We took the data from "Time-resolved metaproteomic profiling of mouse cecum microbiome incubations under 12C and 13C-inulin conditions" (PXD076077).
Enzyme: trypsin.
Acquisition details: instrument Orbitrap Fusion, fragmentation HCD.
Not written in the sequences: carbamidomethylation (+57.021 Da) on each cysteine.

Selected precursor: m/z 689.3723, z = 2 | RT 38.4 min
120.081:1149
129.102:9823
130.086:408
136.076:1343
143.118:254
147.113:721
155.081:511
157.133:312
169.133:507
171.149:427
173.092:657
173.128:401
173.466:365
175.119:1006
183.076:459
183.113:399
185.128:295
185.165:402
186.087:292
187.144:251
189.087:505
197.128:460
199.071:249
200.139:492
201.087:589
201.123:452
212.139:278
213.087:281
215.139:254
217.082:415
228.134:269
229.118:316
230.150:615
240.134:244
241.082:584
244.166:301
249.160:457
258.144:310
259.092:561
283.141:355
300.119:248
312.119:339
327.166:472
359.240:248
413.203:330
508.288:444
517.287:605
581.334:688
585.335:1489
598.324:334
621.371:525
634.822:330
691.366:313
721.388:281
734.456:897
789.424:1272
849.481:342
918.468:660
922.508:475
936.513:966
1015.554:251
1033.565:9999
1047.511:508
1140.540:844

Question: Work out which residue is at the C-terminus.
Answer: Residue: arginine (R).

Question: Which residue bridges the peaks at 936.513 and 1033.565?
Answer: The spacing comes out at 97.052. That corresponds to proline (P), residue mass 97.053.

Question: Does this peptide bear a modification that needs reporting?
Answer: No.

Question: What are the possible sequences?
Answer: DTKPSDIIAVYR (high)

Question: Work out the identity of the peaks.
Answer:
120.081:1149 [unassigned]
129.102:9823 [unassigned]
130.086:408 [unassigned]
136.076:1343 [Imm-Y]
143.118:254 [unassigned]
147.113:721 [unassigned]
155.081:511 [unassigned]
157.133:312 [unassigned]
169.133:507 [unassigned]
171.149:427 [unassigned]
173.092:657 [unassigned]
173.128:401 [unassigned]
173.466:365 [unassigned]
175.119:1006 [y1]
183.076:459 [unassigned]
183.113:399 [unassigned]
185.128:295 [unassigned]
185.165:402 [unassigned]
186.087:292 [unassigned]
187.144:251 [unassigned]
189.087:505 [a2]
197.128:460 [unassigned]
199.071:249 [b2-H2O]
200.139:492 [unassigned]
201.087:589 [unassigned]
201.123:452 [unassigned]
212.139:278 [unassigned]
213.087:281 [unassigned]
215.139:254 [unassigned]
217.082:415 [b2]
228.134:269 [unassigned]
229.118:316 [unassigned]
230.150:615 [unassigned]
240.134:244 [unassigned]
241.082:584 [unassigned]
244.166:301 [unassigned]
249.160:457 [unassigned]
258.144:310 [unassigned]
259.092:561 [unassigned]
283.141:355 [unassigned]
300.119:248 [int. PSD]
312.119:339 [unassigned]
327.166:472 [b3-H2O]
359.240:248 [unassigned]
413.203:330 [int. PSDI]
508.288:444 [y4]
517.287:605 [y9++]
581.334:688 [y10++]
585.335:1489 [unassigned]
598.324:334 [unassigned]
621.371:525 [y5]
634.822:330 [unassigned]
691.366:313 [unassigned]
721.388:281 [unassigned]
734.456:897 [y6]
789.424:1272 [unassigned]
849.481:342 [y7]
918.468:660 [unassigned]
922.508:475 [unassigned]
936.513:966 [y8]
1015.554:251 [y9-H2O]
1033.565:9999 [y9]
1047.511:508 [unassigned]
1140.540:844 [unassigned]

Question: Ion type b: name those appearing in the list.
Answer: b2.